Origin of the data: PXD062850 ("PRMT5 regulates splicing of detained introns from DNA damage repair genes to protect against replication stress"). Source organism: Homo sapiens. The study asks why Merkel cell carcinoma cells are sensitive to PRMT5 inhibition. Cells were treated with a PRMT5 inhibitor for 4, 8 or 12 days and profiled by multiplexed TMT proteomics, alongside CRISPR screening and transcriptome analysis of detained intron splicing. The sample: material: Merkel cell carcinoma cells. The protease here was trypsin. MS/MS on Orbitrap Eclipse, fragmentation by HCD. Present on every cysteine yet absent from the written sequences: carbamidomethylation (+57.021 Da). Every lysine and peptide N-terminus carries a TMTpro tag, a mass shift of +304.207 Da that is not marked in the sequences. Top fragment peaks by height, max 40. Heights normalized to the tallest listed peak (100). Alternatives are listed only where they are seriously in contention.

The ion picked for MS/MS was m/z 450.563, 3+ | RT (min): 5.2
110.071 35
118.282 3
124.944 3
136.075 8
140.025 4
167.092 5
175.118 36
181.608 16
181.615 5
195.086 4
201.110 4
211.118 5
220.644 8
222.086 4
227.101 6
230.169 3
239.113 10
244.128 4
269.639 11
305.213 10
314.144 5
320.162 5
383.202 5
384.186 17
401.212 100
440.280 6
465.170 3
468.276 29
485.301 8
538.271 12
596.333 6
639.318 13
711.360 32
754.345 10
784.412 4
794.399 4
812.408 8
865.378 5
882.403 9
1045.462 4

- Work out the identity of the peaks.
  {"y1": 175.118, "y3": 401.212, "y3(2+)": 201.110, "y4": 538.271, "y4(2+)": 269.639, "y5": 639.318, "y5(2+)": 320.162, "y6": 754.345, "y7": 882.403, "b1": 468.276, "b2": 596.333, "b3": 711.360, "b4": 812.408, "y3-18": 383.202, "y3-17": 384.186, "y7-17": 865.378, "b4-18": 794.399, "a1": 440.280, "a4": 784.412, "int. TH-28": 211.118, "int. PE": 227.101, "int. TH": 239.113, "Imm-H": 110.071, "Imm-Y": 136.075, "whole tag": 305.213}

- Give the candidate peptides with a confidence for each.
  - YQDTHPER (99%)

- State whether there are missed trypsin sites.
  Count: 0.

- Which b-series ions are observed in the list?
  b1, b2, b3 and b4.